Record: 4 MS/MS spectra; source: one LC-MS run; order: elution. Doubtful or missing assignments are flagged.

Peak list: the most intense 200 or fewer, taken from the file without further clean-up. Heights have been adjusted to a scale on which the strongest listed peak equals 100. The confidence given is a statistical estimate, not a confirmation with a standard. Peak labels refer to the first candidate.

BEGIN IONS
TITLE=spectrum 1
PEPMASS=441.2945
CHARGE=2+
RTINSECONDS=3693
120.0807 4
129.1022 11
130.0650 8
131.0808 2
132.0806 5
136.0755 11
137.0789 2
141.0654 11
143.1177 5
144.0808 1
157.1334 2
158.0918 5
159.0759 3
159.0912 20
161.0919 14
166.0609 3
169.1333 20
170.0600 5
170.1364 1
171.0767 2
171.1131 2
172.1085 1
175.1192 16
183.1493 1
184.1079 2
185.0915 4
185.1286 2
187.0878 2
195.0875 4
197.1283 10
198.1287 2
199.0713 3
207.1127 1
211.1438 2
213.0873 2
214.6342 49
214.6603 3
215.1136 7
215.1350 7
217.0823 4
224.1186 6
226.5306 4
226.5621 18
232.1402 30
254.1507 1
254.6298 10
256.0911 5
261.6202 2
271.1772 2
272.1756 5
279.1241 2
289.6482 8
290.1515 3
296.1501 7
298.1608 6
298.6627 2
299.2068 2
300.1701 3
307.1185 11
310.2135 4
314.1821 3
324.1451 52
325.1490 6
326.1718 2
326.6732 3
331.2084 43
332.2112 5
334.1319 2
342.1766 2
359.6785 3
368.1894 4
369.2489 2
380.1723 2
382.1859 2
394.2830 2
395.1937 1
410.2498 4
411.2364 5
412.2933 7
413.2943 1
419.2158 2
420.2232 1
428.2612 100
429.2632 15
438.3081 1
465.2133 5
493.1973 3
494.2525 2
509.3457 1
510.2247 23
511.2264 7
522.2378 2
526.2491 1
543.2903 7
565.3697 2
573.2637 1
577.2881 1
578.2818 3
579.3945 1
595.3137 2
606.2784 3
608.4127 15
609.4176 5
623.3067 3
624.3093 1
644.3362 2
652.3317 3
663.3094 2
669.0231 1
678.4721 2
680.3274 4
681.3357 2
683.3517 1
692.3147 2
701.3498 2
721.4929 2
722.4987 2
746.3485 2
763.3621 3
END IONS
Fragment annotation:
y_2+ +AA: 161.0919
b_2+ +AV: 171.1131
b_3+ +K: 299.2068
b_4+ +I: 412.2933
b_5+ +P: 509.3457
b_6+ +V: 608.4127
b_7+ +I: 721.4929
b_4-H2O+: 394.2830
a_2+: 143.1177
b_4+ iso1: 413.2943
b_6+ iso1: 609.4176
b_7+ iso1: 722.4987
Proposed peptides:
* AVKIPVIAA (prob. 60%)

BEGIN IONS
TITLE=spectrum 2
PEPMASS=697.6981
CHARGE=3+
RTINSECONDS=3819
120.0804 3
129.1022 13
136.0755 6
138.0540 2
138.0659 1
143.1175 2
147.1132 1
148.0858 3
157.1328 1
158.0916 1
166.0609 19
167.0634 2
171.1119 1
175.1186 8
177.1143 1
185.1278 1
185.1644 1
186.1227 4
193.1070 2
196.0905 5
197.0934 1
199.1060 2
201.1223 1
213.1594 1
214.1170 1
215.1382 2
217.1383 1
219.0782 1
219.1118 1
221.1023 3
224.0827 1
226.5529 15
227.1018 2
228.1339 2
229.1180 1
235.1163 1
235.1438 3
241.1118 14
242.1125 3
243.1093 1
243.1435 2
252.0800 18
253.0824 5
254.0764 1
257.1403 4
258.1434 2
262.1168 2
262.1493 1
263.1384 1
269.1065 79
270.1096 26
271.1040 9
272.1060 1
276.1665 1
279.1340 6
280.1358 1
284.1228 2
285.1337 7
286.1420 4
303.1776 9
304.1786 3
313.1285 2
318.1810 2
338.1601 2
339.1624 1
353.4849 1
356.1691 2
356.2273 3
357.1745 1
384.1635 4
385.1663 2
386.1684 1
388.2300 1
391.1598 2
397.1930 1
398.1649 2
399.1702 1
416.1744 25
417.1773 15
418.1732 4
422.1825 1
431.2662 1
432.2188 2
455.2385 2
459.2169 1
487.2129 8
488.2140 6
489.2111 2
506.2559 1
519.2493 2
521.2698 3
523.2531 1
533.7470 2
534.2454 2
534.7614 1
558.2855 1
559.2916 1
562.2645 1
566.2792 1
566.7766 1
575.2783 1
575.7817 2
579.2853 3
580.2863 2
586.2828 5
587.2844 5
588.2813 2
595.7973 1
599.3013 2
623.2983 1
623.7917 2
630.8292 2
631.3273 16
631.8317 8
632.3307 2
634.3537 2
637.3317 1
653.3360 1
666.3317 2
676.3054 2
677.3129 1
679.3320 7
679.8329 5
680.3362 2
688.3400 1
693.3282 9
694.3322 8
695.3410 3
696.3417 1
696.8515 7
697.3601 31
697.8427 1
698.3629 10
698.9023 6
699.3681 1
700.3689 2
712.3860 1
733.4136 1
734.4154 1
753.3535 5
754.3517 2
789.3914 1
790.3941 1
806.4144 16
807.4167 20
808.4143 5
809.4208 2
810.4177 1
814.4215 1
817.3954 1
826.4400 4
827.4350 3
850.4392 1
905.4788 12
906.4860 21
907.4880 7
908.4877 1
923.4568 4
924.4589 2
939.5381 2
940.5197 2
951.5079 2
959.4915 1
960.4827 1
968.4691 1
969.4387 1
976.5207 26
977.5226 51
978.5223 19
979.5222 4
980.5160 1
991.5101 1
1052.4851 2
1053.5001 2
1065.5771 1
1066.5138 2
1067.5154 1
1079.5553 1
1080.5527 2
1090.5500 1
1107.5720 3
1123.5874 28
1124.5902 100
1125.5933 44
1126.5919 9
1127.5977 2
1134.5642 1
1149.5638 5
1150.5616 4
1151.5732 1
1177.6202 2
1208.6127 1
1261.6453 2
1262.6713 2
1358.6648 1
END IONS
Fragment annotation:
y_1+ +R: 175.1186
y_3+ +QE: 432.2188
y_4+ +S: 519.2493
y_5+ +F: 666.3317
y_6+ +S: 753.3535
y_8+ +GI: 923.4568
y_9+ +E: 1052.4851
y_10+ +P: 1149.5638
y_10++: 575.2783
b_3+ +KVQ: 356.2273
b_6+ +NEI: 712.3860
b_7+ +N: 826.4400
b_8+ +I: 939.5381
y_1-NH3+: 158.0916
y_10-H2O++: 566.2792
y_10-NH3++: 566.7766
y_11-NH3++: 623.2983
y_12-H2O+: 1358.6648
F immonium: 120.0804
y_10++ iso1: 575.7817
y_6+ iso1: 754.3517
y_8+ iso1: 924.4589
y_10+ iso1: 1150.5616
y_10+ iso2: 1151.5732
Proposed peptides:
* KVQNEINIPEGISFSQER isolated at M+3 (prob. 90%)
Explained intensity: 6%
Bonds covered: 11 of 17
Source protein: DUF2225 domain-containing protein (Ferpe_2042, H9UEZ6)

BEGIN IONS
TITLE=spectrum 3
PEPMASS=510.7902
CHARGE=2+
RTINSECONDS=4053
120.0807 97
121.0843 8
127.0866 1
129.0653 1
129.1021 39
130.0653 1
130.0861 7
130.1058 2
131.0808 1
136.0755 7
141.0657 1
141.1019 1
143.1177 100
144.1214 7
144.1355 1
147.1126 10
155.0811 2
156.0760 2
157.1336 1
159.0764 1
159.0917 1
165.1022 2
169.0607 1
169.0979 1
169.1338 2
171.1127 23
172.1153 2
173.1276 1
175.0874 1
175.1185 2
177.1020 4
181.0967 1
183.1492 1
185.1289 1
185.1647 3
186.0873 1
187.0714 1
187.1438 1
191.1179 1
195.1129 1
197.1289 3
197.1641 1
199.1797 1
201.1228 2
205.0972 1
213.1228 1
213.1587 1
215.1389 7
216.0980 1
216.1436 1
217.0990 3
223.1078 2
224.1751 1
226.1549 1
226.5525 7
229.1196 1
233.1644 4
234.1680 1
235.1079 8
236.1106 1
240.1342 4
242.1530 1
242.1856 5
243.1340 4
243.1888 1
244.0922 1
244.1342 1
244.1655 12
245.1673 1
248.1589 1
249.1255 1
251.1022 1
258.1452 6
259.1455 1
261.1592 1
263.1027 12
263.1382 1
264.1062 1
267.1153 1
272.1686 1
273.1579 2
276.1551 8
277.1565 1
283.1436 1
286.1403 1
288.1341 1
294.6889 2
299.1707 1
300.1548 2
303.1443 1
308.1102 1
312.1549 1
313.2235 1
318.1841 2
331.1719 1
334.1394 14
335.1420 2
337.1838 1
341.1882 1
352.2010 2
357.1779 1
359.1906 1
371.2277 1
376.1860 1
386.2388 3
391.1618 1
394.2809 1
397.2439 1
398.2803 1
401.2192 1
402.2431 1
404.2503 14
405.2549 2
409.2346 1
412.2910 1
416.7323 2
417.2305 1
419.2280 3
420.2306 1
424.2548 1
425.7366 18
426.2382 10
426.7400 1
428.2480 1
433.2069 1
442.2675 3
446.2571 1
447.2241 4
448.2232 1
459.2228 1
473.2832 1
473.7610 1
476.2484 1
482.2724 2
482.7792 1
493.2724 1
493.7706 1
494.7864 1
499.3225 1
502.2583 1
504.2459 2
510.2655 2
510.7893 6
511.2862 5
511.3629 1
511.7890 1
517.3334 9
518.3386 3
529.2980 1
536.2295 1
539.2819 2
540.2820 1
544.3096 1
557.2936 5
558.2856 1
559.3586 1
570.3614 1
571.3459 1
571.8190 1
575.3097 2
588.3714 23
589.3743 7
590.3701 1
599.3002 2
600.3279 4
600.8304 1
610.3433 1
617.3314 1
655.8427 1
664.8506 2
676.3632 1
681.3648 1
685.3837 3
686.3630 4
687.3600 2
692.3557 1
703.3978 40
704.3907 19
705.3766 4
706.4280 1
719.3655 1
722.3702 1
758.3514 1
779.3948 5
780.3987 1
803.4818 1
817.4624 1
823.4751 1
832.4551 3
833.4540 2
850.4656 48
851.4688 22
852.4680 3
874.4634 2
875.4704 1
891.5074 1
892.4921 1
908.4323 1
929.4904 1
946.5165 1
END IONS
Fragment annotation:
y_1+ +K: 147.1126
y_2+ +E: 276.1551
y_3+ +K: 404.2503
y_4+ +L: 517.3334
y_5+ +A: 588.3714
y_5++: 294.6889
y_6+ +D: 703.3978
y_6++: 352.2010
y_7+ +F: 850.4656
y_7++: 425.7366
b_2+ +GL: 171.1127
b_3+ +F: 318.1841
b_4+ +D: 433.2069
b_5+ +A: 504.2459
b_6+ +L: 617.3314
b_8+ +KE: 874.4634
y_1-H2O+: 129.1021
y_1-NH3+: 130.0861
y_2-H2O+: 258.1452
y_3-H2O+: 386.2388
y_4-H2O+: 499.3225
y_5-H2O+: 570.3614
y_5-NH3+: 571.3459
y_6-H2O+: 685.3837
y_7-H2O+: 832.4551
y_7-H2O++: 416.7323
y_8-NH3+: 946.5165
y_8-NH3++: 473.7610
a_2+: 143.1177
a_5+: 476.2484
precursor++: 510.7893
internal AL-CO: 157.1336
internal DA-CO: 159.0764
internal AL: 185.1289
internal DA: 187.0714
internal LF-CO: 233.1644
internal FD-CO: 235.1079
internal LK: 242.1856
internal LF: 261.1592
internal FD: 263.1027
internal DAL: 300.1548
internal ALK: 313.2235
internal FDA: 334.1394
internal LKE: 371.2277
internal LFD: 376.1860
internal DALK: 428.2480
internal ALKE: 442.2675
internal LFDA: 447.2241
F immonium: 120.0807
F immonium iso1: 121.0843
y_1-H2O+ iso1: 130.1058
a_2+ iso1: 144.1214
b_2+ iso1: 172.1153
internal LF-CO iso1: 234.1680
internal FD-CO iso1: 236.1106
internal LK iso1: 243.1888
internal FD iso1: 264.1062
y_2+ iso1: 277.1565
internal FDA iso1: 335.1420
y_3+ iso1: 405.2549
y_7-H2O++ iso1: 417.2305
y_7++ iso1: 426.2382
y_7++ iso2: 426.7400
internal LFDA iso1: 448.2232
precursor++ iso1: 511.2862
precursor++ iso2: 511.7890
y_4+ iso1: 518.3386
y_5+ iso1: 589.3743
y_7-H2O+ iso1: 833.4540
y_7+ iso1: 851.4688
y_7+ iso2: 852.4680
b_8+ iso1: 875.4704
Proposed peptides:
* GLFDALKEK (prob. 99%)
Explained intensity: 74%
Bonds covered: 7 of 8
Source protein: Pyridoxal 5'-phosphate synthase subunit PdxT (pdxT, H9UEX7)

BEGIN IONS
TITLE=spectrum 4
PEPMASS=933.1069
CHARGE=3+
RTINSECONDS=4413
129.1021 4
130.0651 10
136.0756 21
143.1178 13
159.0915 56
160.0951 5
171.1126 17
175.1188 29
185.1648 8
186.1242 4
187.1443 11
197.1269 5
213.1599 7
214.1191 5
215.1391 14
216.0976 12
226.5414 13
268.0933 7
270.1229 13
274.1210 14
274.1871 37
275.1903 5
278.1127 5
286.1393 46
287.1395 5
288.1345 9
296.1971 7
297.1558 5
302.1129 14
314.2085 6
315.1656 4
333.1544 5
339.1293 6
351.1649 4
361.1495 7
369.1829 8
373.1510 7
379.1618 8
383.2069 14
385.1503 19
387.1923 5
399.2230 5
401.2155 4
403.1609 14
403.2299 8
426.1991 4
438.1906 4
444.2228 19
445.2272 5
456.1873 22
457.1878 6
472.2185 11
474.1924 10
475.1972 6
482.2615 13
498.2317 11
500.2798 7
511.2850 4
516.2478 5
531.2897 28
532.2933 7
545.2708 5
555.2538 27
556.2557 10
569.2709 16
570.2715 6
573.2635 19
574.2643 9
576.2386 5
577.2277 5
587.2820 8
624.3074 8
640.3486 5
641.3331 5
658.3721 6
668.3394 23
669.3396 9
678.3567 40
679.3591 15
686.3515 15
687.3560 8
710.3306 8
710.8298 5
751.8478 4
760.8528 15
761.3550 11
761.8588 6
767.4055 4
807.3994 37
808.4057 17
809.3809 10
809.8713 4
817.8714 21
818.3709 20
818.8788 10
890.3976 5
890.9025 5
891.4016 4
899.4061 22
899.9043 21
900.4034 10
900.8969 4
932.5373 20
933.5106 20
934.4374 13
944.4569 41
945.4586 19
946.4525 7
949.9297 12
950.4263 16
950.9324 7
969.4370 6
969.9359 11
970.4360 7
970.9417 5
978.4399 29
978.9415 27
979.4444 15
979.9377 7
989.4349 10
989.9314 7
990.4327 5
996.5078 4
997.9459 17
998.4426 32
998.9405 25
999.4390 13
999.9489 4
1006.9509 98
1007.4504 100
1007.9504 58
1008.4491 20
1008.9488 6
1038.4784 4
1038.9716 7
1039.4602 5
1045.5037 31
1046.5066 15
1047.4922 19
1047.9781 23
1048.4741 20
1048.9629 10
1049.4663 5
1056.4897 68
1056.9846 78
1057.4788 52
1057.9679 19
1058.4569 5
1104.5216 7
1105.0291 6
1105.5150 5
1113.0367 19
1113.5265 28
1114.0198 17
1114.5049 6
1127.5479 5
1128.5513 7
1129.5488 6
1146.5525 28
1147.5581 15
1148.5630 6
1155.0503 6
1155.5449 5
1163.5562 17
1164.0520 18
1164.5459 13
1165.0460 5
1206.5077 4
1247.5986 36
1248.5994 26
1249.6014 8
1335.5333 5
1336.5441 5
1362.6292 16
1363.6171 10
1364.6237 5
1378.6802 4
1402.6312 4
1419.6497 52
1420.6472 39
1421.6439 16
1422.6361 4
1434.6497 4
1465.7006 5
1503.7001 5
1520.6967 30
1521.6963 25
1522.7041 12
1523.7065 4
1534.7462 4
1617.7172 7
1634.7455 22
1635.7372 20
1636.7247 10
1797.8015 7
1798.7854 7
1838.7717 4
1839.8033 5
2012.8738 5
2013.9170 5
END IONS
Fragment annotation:
y_1+ +R: 175.1188
y_2+ +V: 274.1871
y_3+ +E: 403.2299
y_5+ +GA: 531.2897
y_6+ +F: 678.3567
y_7+ +E: 807.3994
y_8+ +H: 944.4569
y_9+ +T: 1045.5037
y_10+ +T: 1146.5525
y_11+ +T: 1247.5986
y_11++: 624.3074
y_12+ +D: 1362.6292
y_13+ +G: 1419.6497
y_13++: 710.3306
y_14+ +T: 1520.6967
y_14++: 760.8528
y_15+ +N: 1634.7455
y_15++: 817.8714
y_16+ +Y: 1797.8015
y_16++: 899.4061
y_17++ +T: 949.9297
y_18++ +G: 978.4399
y_19++ +G: 1006.9509
y_20++ +V: 1056.4897
y_21++ +I: 1113.0367
b_2+ +VA: 171.1126
b_3+ +D: 286.1393
b_4+ +W: 472.2185
b_5+ +T: 573.2635
b_6+ +I: 686.3515
y_10-H2O+: 1128.5513
y_13-NH3+: 1402.6312
y_14-H2O++: 751.8478
y_15-NH3+: 1617.7172
y_16-H2O++: 890.3976
y_18-H2O++: 969.4370
y_19-H2O++: 997.9459
y_19-NH3++: 998.4426
y_20-NH3++: 1047.9781
y_21-NH3++: 1104.5216
b_5-H2O+: 555.2538
b_6-H2O+: 668.3394
b_7-H2O+: 767.4055
a_2+: 143.1178
a_4+: 444.2228
a_5+: 545.2708
internal IV-CO: 185.1648
internal TI-CO: 187.1443
internal TI-H2O: 197.1269
internal IV: 213.1599
internal VGG: 214.1191
internal TI: 215.1391
internal NT: 216.0976
internal WT-H2O: 270.1229
internal DW-CO: 274.1210
internal YN: 278.1127
internal WT: 288.1345
internal TIV-H2O: 296.1971
internal DW: 302.1129
internal TIV: 314.2085
internal VGGT: 315.1656
internal TYN-H2O: 361.1495
internal ADW: 373.1510
internal TYN: 379.1618
internal WTI-H2O: 383.2069
internal DWT-H2O: 385.1503
internal WTI: 401.2155
internal DWT: 403.1609
internal DWTI: 516.2478
Y immonium: 136.0756
W immonium: 159.0915
W immonium iso1: 160.0951
y_2+ iso1: 275.1903
b_3+ iso1: 287.1395
a_4+ iso1: 445.2272
y_5+ iso1: 532.2933
b_5-H2O+ iso1: 556.2557
b_5+ iso1: 574.2643
b_6-H2O+ iso1: 669.3396
y_6+ iso1: 679.3591
b_6+ iso1: 687.3560
y_13++ iso1: 710.8298
y_14++ iso1: 761.3550
y_14++ iso2: 761.8588
y_7+ iso1: 808.4057
y_15++ iso1: 818.3709
y_15++ iso2: 818.8788
y_16-H2O++ iso1: 890.9025
y_16-H2O++ iso2: 891.4016
y_16++ iso1: 899.9043
y_16++ iso2: 900.4034
y_16++ iso3: 900.8969
y_8+ iso1: 945.4586
y_17++ iso1: 950.4263
y_17++ iso2: 950.9324
y_18-H2O++ iso1: 969.9359
y_18-H2O++ iso2: 970.4360
y_18-H2O++ iso3: 970.9417
y_18++ iso1: 978.9415
y_18++ iso2: 979.4444
y_18++ iso3: 979.9377
y_19-NH3++ iso1: 998.9405
y_19-NH3++ iso2: 999.4390
y_19-NH3++ iso3: 999.9489
y_19++ iso1: 1007.4504
y_19++ iso2: 1007.9504
y_19++ iso3: 1008.4491
y_9+ iso1: 1046.5066
y_20-NH3++ iso1: 1048.4741
y_20++ iso1: 1056.9846
y_20++ iso2: 1057.4788
y_21-NH3++ iso1: 1105.0291
y_10-H2O+ iso1: 1129.5488
y_10+ iso1: 1147.5581
y_10+ iso2: 1148.5630
y_11+ iso1: 1248.5994
y_11+ iso2: 1249.6014
y_13+ iso1: 1420.6472
y_13+ iso2: 1421.6439
y_13+ iso3: 1422.6361
y_14+ iso1: 1521.6963
y_14+ iso2: 1522.7041
y_14+ iso3: 1523.7065
y_15+ iso1: 1635.7372
Proposed peptides:
* VADWTIVGGTYNTGDTTTHEFGAEVR (prob. 99%)
Explained intensity: 79%
Bonds covered: 23 of 25
Source protein: Uncharacterized protein (Ferpe_1924, H9UEN0)

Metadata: Derived from Fervidobacterium pennivorans DSM 9078. Conditions of this sample: strain: DSM 9078; genome: CP003260. Proteins were digested with trypsin. Tandem mass spectra were obtained on Orbitrap Exploris 480.